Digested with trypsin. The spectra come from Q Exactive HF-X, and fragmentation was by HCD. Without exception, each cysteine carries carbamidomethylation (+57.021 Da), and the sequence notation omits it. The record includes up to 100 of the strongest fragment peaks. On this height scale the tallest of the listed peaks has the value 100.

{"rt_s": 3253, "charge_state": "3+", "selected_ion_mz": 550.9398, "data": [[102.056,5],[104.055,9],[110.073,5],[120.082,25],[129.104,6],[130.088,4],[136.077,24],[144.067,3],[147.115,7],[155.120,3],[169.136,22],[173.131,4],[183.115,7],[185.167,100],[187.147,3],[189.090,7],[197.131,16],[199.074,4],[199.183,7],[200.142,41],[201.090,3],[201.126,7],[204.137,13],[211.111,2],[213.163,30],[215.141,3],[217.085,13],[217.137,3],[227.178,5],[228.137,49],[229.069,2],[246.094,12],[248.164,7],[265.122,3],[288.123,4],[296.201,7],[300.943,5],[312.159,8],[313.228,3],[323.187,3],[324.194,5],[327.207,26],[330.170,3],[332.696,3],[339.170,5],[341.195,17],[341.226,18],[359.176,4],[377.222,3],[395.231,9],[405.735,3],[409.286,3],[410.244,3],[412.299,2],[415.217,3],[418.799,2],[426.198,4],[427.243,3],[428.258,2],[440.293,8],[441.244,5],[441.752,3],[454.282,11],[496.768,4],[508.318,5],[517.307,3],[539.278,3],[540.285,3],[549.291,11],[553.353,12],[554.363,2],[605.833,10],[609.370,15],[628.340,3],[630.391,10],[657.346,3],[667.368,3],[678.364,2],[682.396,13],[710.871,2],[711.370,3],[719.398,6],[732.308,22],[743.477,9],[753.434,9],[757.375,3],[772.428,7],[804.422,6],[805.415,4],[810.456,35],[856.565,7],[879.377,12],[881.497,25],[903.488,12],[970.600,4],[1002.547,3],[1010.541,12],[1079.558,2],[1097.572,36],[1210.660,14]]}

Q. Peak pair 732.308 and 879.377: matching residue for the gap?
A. The match is phenylalanine (F): gap 147.069, residue mass 147.068.

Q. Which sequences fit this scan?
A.
#1 MVRDDDFYTLFTK, probability 99%

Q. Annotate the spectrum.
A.
M immonium 104.06
F immonium 120.08
y1-H2O 129.10
y1-NH3 130.09
Y immonium 136.08
y1 147.12
y2 248.16
y3-H2O 377.22
y3 395.23
y4 508.32
y5 609.37
b6 732.31
y6 772.43
b7 879.38
Likely co-fragmented peptide: VINLLSEAGAEVIHGK/3 at m/z 550.65, with y2 204.14, b2 213.16, b3 327.21, y3 341.20, b4 440.29, y4 454.28, y5 553.35, y6 682.40, y7 753.43, y8 810.46, y9 881.50, y10 1010.54, y11 1097.57, y12 1210.66